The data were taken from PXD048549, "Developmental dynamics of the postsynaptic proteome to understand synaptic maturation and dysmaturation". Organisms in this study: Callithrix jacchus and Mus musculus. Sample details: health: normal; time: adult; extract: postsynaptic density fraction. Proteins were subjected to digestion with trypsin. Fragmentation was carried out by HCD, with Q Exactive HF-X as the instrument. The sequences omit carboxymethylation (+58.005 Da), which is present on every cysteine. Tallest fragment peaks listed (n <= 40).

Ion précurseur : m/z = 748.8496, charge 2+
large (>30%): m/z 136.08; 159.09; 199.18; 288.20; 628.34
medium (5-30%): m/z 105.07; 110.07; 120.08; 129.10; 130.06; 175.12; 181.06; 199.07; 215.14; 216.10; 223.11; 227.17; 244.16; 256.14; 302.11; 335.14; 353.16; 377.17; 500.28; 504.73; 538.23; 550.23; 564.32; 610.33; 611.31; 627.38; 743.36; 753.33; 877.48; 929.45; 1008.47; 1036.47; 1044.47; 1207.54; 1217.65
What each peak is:
  175.12 y1 +R
  288.20 y2 +L
  627.38 y5 +PIE
  877.48 y7 +SY
  215.14 a2
  136.08 imm(Y)
Candidates: {"ELSCESYPIELR": 0.90}
Modified residues: only the fixed ones
Molecular formula: C64H101N15O24S
Mass error: -1.2 ppm
Share of listed intensity explained: 29%
Measured neutral mass: 1495.685 Da
Residues the ladder does not order: E1-E5, S6-Y7, P8-E10